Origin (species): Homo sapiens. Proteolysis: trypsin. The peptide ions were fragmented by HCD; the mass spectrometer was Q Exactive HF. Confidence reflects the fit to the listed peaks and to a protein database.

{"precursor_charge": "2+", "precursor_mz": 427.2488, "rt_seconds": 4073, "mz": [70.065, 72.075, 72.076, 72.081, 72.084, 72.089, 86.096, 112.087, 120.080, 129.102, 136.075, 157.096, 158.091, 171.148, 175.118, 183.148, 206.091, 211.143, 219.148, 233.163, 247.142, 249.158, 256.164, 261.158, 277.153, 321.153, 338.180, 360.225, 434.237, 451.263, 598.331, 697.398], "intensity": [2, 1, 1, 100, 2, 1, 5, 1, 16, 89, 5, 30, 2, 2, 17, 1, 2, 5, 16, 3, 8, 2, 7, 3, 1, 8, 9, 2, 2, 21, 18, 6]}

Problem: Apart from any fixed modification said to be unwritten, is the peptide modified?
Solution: No, none.

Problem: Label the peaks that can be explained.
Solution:
  72.081 immonium V
  129.102 a(2)
  157.096 b(2)
  451.263 y(3)
  598.331 y(4)
  175.118 y(1)
  219.148 internal VF-CO
  120.080 immonium F
  338.180 y(2)
  321.153 y(2)-NH3
  247.142 internal VF
  256.164 b(3)
  697.398 y(5)
  86.096 immonium L/I
  136.075 immonium Y
  233.163 internal FL-CO
  261.158 internal FL
  158.091 y(1)-NH3
  434.237 y(3)-NH3
  249.158 internal LY-CO
  360.225 internal VFL
  277.153 internal LY
  112.087 immonium R-NH3

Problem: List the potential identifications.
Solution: GVVFLYR
Posterior probability: 0.99
Other candidates: none in contention